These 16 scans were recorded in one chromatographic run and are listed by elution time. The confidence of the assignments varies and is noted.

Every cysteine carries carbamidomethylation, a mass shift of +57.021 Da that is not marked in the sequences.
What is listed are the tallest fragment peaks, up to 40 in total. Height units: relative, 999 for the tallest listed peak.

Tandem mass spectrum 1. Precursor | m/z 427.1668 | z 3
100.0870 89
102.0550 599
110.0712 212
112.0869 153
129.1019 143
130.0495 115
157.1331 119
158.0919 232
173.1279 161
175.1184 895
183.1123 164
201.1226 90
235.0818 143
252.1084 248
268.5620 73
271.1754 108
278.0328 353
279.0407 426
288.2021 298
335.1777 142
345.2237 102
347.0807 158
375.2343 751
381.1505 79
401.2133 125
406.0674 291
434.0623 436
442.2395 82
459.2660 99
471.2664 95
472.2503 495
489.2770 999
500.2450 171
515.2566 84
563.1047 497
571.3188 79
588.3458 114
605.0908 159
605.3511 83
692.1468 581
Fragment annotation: 175.12 y1 | 288.20 y2 | 375.23 y3 | 489.28 y4 | 588.35 y5 | 252.11 b2 | 434.06 b3 | 563.10 b4 | 692.15 b5 | 158.09 y1-NH3 | 271.18 y2-NH3 | 471.27 y4-H2O | 472.25 y4-NH3 | 571.32 y5-NH3 | 235.08 b2-NH3 | 406.07 a3 | 173.13 int. SL-CO | 183.11 int. SL-H2O | 201.12 int. SL | 102.06 immonium E | 110.07 immonium H | 112.09 immonium R-NH3
Possible sequences:
1. NHEEEVNSLR plus an iron(III) ion in place of three protons (+52.911 Da), site not determined, probability 90%
Taxon: Mus musculus; Neutral mass: 1278.479 Da

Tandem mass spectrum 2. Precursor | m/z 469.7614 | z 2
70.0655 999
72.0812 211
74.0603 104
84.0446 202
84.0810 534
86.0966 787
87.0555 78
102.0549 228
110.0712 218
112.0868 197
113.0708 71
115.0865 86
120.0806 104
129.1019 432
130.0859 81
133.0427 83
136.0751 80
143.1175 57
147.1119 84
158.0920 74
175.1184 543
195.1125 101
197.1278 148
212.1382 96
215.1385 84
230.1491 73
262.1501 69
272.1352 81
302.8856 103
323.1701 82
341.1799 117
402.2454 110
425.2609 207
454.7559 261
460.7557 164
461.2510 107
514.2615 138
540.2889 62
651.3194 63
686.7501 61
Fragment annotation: 175.12 y1 | 425.26 y3 | 514.26 b4 | 651.32 b5 | 158.09 y1-NH3 | 102.05 a1 | 460.76 prec-H2O²⁺ | 461.25 prec-NH3²⁺ | 86.10 immonium L/I | 110.07 immonium H | 112.09 immonium R-NH3
Possible sequences:
1. [+42.0106]-SDLRHLR, probability 85%
Monoisotopic mass: 937.5094 Da; Backbone bonds with an ion: 3 of 6; Neutral mass: 937.508 Da

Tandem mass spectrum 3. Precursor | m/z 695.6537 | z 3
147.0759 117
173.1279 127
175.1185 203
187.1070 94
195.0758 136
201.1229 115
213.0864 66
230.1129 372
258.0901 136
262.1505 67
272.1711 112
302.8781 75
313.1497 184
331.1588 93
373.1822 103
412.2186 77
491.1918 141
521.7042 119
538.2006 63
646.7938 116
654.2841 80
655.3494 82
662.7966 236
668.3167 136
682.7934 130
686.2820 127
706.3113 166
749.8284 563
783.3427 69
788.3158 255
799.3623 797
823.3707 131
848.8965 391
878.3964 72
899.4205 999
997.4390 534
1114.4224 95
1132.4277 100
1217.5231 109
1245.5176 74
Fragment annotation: -
Possible sequences: unidentified
Neutral mass: 2083.939 Da

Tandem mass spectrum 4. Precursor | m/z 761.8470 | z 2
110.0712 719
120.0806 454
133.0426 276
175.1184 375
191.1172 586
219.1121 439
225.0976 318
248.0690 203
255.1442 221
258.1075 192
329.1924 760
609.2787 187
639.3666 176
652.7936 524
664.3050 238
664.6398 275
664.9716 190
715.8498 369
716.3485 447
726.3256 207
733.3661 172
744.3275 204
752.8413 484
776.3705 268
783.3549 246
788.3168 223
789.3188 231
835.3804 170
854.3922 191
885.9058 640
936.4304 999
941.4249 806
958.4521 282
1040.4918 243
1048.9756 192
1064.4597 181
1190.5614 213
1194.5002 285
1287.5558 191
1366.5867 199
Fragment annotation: -
Possible sequences: no confident match
Neutral mass: 1521.679 Da

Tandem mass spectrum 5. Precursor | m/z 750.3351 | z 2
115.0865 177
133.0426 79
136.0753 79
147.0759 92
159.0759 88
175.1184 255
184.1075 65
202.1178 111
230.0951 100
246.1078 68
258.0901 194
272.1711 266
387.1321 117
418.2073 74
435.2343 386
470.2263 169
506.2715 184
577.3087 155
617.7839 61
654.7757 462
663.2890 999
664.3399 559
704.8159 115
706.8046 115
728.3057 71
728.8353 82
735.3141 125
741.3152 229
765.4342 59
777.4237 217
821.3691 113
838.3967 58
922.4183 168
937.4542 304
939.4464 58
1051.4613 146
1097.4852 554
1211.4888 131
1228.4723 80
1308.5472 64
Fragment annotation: 175.12 y1 | 435.23 y3 | 506.27 y4 | 577.31 y5 | 664.34 y6 | 777.42 y7 | 937.45 y8 | 1097.49 y9 | 159.08 b2 | 246.11 b3 | 663.29 b12²⁺ | 418.21 y3-NH3 | 654.78 b12-NH3²⁺ | 133.04 immonium C(cam) | 136.08 immonium Y
Possible sequences:
1. TGSR[+0.9840]CCISAAPYR, probability 90%
Monoisotopic mass: 1498.6657 Da; Backbone bonds with an ion: 10 of 12; Neutral mass: 1498.656 Da

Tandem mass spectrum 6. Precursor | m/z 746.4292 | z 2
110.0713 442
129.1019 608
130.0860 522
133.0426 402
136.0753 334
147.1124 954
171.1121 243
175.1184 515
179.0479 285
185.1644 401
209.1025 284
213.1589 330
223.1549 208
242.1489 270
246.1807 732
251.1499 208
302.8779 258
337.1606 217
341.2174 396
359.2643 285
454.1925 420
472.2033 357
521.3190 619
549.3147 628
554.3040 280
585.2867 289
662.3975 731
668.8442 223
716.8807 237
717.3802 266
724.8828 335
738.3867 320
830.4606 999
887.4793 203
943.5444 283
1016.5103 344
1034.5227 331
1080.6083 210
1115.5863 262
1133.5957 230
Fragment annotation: 147.11 y1 | 246.18 y2 | 359.26 y3 | 830.46 y8 | 943.54 y9 | 1080.61 y10 | 213.16 b2 | 341.22 b3 | 549.31 b5 | 662.40 b6 | 1034.52 b10 | 1133.60 b11 | 129.10 y1-H2O | 130.09 y1-NH3 | 1016.51 b10-H2O | 1115.59 b11-H2O | 185.16 a2 | 521.32 a5 | 209.10 int. AH | 223.15 int. HI-CO | 242.15 int. LQ | 251.15 int. HI | 337.16 int. QAH | 110.07 immonium H
Possible sequences:
1. VLQAHIS[-18.0106]DTSVIVK, probability 25%
2. VLQAHISDTS[-18.0106]VIVK, probability 25%
3. VLQAHISDT[-18.0106]SVIVK, probability 20%
4. VLQAHISD[-18.0106]TSVIVK, probability 20%
Too few site-determining ions to place the modification firmly.
Taxon: Mus musculus; Neutral mass: 1490.844 Da

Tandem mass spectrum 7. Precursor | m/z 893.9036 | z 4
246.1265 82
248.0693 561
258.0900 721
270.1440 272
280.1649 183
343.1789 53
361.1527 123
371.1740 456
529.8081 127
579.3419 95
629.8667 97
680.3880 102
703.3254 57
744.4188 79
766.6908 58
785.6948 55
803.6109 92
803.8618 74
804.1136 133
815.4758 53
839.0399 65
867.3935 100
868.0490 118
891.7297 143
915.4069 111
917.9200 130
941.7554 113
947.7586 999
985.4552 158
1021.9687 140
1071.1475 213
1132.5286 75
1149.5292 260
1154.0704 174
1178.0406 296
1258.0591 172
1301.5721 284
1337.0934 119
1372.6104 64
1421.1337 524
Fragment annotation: 1132.53 y10 | 867.39 y15²⁺ | 917.92 y16²⁺ | 1021.97 y18²⁺ | 1149.53 y21²⁺ | 766.69 y21³⁺ | 1178.04 y22²⁺ | 785.69 y22³⁺ | 1258.06 y23²⁺ | 839.04 y23³⁺ | 1301.57 y24²⁺ | 868.05 y24³⁺ | 1337.09 y25²⁺ | 891.73 y25³⁺ | 1372.61 y26²⁺ | 915.41 y26³⁺ | 1421.13 y27²⁺ | 947.76 y27³⁺ | 985.46 y28³⁺ | 1071.15 y30³⁺ | 803.61 y30⁴⁺ | 248.07 b2 | 361.15 b3 | 258.09 int. PC | 371.17 int. CLP | 803.86 y30⁴⁺ iso1 | 804.11 y30⁴⁺ iso2
Possible sequences:
1. SCLPCLPAASCGPGTAHTTCSPRPICVSCPGSR with an M+1 precursor, probability 90%
Monoisotopic mass: 3570.5717 Da; Backbone bonds with an ion: 14 of 32; Neutral mass: 3571.585 Da (M+1 peak)

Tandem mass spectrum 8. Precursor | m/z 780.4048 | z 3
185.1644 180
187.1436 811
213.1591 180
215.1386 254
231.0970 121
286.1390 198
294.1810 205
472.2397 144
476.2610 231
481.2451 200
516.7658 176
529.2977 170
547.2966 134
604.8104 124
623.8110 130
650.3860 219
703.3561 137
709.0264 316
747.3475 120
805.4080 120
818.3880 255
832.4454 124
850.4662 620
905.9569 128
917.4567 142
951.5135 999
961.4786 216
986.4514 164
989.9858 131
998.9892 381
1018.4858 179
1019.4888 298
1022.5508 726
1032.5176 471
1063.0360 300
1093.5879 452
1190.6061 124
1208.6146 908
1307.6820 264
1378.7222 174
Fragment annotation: 294.18 y2 | 650.39 y5 | 1378.72 y13 | 905.96 y17²⁺ | 998.99 y18²⁺ | 1063.04 y19²⁺ | 709.03 y19³⁺ | 215.14 b2 | 481.25 b8²⁺ | 989.99 y18-H2O²⁺ | 472.24 b8-H2O²⁺ | 187.14 a2 | 286.14 int. AVD
Possible sequences:
1. TLKWETTTEAVDAATAEKVFK, probability 40%
Neutral mass: 2338.193 Da

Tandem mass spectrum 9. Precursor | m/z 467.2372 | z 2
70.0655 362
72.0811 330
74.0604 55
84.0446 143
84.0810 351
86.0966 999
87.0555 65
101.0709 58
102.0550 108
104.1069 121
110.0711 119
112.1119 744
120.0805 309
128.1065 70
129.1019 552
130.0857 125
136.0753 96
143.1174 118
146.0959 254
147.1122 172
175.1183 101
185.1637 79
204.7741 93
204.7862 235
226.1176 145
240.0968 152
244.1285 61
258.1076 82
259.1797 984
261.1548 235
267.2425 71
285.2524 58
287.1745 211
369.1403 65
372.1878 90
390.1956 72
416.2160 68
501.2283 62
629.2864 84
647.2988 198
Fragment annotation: -
Possible sequences: no reliable match
Neutral mass: 932.460 Da

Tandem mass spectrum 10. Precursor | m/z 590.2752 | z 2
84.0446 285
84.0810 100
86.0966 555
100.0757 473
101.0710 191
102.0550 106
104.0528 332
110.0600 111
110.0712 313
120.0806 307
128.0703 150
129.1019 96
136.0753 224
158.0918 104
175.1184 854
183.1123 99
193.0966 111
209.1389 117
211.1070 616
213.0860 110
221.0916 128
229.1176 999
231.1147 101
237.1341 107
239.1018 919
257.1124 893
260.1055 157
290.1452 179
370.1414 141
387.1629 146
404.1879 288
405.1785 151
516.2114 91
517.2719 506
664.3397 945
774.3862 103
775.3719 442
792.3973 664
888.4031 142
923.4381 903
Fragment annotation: 175.12 y1 | 290.15 y2 | 404.19 y3 | 517.27 y4 | 664.34 y5 | 792.40 y6 | 923.44 y7 | 257.11 b2 | 516.21 b4 | 158.09 y1-NH3 | 387.16 y3-NH3 | 774.39 y6-H2O | 775.37 y6-NH3 | 239.10 b2-H2O | 370.14 b3-H2O | 128.07 a1 | 229.12 a2 | 260.11 int. MQ | 84.04 immonium E-H2O | 86.10 immonium L/I | 101.07 immonium Q | 102.06 immonium E | 104.05 immonium M | 120.08 immonium F
Possible sequences:
1. [+26.0157]-ETMQFLNDR, probability 90%
Monoisotopic mass: 1178.5390 Da; Backbone bonds with an ion: 7 of 8; Neutral mass: 1178.536 Da

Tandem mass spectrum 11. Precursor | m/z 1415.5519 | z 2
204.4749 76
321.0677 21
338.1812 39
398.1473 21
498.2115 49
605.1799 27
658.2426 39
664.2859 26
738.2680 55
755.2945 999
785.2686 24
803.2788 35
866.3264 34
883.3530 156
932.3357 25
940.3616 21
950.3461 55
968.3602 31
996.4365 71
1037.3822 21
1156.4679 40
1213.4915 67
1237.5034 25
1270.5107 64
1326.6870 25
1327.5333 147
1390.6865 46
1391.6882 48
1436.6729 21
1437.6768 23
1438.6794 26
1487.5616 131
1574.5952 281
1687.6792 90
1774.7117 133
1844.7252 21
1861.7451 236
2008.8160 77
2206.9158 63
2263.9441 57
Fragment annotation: 338.18 y2 | 498.21 y3 | 658.24 y4 | 755.29 y5 | 883.35 y6 | 996.44 y7 | 1156.47 y8 | 1213.49 y9 | 1270.51 y10 | 1327.53 y11 | 1487.56 y12 | 1574.60 y13 | 1687.68 y14 | 1774.71 y15 | 1861.75 y16 | 2008.82 y17 | 2206.92 y19 | 2263.94 y20 | 968.36 b9 | 738.27 y5-NH3 | 866.33 y6-NH3 | 1844.73 y16-NH3 | 605.18 b6-H2O | 803.28 b8-H2O | 950.35 b9-H2O | 1037.38 b10-H2O | 1237.50 b12-H2O | 940.36 a9 | 321.07 int. CC
Possible sequences:
1. TGSCCGPTFSSLSCGGGCLQPCCYR with an M+1 precursor, probability 99%
Monoisotopic mass: 2828.0903 Da; Backbone bonds with an ion: 18 of 24; Neutral mass: 2829.089 Da (M+1 peak)

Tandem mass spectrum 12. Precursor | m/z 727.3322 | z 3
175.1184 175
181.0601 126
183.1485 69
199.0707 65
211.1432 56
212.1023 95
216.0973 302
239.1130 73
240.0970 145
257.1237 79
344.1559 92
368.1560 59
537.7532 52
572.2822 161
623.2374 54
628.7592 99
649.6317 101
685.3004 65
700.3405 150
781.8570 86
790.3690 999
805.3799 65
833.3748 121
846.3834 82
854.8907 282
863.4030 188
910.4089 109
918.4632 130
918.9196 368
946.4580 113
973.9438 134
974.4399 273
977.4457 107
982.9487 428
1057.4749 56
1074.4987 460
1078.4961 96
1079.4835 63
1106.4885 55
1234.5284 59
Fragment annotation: -
Possible sequences: no confident match
Neutral mass: 2178.975 Da

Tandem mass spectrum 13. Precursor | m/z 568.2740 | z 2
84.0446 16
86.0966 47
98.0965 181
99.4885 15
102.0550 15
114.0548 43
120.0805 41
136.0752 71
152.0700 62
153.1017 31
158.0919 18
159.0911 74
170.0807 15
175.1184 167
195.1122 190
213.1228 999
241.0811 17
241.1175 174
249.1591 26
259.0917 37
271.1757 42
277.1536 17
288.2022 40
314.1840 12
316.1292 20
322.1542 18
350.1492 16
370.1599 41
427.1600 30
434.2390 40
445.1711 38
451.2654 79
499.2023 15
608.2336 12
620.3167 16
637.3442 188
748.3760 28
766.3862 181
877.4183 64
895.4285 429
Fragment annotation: 175.12 y1 | 288.20 y2 | 451.27 y3 | 637.34 y4 | 766.39 y5 | 895.43 y6 | 241.12 b2 | 370.16 b3 | 499.20 b4 | 158.09 y1-NH3 | 271.18 y2-NH3 | 434.24 y3-NH3 | 620.32 y4-NH3 | 748.38 y5-H2O | 877.42 y6-H2O | 114.05 a1 | 213.12 a2 | 241.08 int. EE-H2O | 249.16 int. YI-CO | 259.09 int. EE | 277.15 int. YI | 316.13 int. EW | 322.15 int. WY-CO | 350.15 int. WY | 427.16 int. EEW-H2O | 445.17 int. EEW | 608.23 int. EEWY | 84.04 immonium E-H2O | 86.10 immonium L/I | 102.06 immonium E | 136.08 immonium Y | 159.09 immonium W
Possible sequences:
1. [+26.0157]-DVEEWYIR, probability 85%
Monoisotopic mass: 1134.5346 Da; Backbone bonds with an ion: 6 of 7; Neutral mass: 1134.533 Da

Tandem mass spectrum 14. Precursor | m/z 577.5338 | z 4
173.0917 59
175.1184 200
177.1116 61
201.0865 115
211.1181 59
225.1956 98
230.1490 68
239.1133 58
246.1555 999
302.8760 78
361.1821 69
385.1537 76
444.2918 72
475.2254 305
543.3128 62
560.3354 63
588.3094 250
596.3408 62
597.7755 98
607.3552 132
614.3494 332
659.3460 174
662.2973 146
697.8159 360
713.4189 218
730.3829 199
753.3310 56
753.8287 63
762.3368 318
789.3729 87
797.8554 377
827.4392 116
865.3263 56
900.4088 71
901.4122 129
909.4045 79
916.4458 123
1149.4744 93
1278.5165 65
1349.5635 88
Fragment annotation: 175.12 y1 | 246.16 y2 | 361.18 y3 | 475.23 y4 | 588.31 y5 | 659.35 y6 | 730.38 y7 | 597.78 y11²⁺ | 662.30 y12²⁺ | 697.82 y13²⁺ | 762.34 y14²⁺ | 797.86 y15²⁺ | 230.15 b2 | 543.31 b5 | 614.35 b6 | 713.42 b7 | 789.37 b15²⁺ | 753.33 y14-H2O²⁺ | 753.83 y14-NH3²⁺ | 596.34 b6-H2O | 173.09 int. EA-CO | 201.09 int. EA
Possible sequences:
1. TKLEAAVAEAEQQGEAALNDAR with a sodium ion in place of a proton (+21.982 Da) (unlocalised), probability 90%
Neutral mass: 2306.106 Da

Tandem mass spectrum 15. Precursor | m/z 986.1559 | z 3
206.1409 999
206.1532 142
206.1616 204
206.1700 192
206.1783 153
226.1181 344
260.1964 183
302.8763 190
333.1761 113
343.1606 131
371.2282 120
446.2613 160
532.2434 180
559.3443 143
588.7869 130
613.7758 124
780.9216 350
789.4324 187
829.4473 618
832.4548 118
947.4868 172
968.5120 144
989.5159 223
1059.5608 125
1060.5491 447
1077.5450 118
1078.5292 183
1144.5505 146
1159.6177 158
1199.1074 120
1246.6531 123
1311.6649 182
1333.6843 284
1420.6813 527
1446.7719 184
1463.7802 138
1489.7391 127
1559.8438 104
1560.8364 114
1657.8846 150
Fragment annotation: 333.18 y3 | 446.26 y4 | 789.43 y7 | 989.52 y9 | 1060.55 y10 | 1159.62 y11 | 1246.65 y12 | 1333.68 y13 | 1446.77 y14 | 1559.84 y15 | 1199.11 y24²⁺ | 1311.66 y26²⁺ | 1560.84 y15 iso1
Possible sequences:
1. GNYPQSSTAAPDHALLSSVAAETLQ[+0.9840]LGEK, probability 85%
Monoisotopic mass: 2955.4462 Da; Backbone bonds with an ion: 12 of 28; Taxon: Mus musculus; Neutral mass: 2955.446 Da

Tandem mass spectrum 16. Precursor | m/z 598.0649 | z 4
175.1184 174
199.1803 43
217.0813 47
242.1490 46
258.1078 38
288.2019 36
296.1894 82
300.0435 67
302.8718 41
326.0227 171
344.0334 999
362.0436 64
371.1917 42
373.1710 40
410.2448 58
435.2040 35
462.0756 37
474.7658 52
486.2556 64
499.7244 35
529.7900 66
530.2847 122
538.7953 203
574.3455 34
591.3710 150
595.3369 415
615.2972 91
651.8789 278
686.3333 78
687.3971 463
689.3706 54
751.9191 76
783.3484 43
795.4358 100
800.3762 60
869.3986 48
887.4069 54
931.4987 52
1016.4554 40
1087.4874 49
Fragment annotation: 175.12 y1 | 591.37 y4 | 296.19 y4²⁺ | 410.24 y6²⁺ | 474.77 y7²⁺ | 538.80 y8²⁺ | 595.34 y9²⁺ | 651.88 y10²⁺ | 687.40 y11²⁺ | 751.92 y12²⁺ | 795.44 y13²⁺ | 373.17 b3 | 486.26 b4 | 615.30 b5 | 686.33 b6 | 800.38 b7 | 887.41 b8 | 1016.46 b9 | 1087.49 b10 | 574.35 y4-NH3 | 689.37 y5-NH3 | 931.50 y7-NH3 | 529.79 y8-H2O²⁺ | 530.28 y8-NH3²⁺ | 783.35 b7-NH3 | 869.40 b8-H2O | 435.20 b8-H2O²⁺ | 499.72 b9-H2O²⁺ | 217.08 int. SE | 242.15 int. IQ | 258.11 int. QE | 371.19 int. IQE
Possible sequences:
1. [+42.0106]-KSDLEANSEALIQEIDFLRR, probability 85%
Monoisotopic mass: 2388.2285 Da; Backbone bonds with an ion: 14 of 19; Neutral mass: 2388.230 Da

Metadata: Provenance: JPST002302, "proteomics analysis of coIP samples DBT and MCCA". The sample under study is from Mus musculus. Experimental condition: treatment: anti-MCCA antibody pull-down. Protein digestion was performed with trypsin. Precursors were fragmented using HCD; instrument: Q Exactive.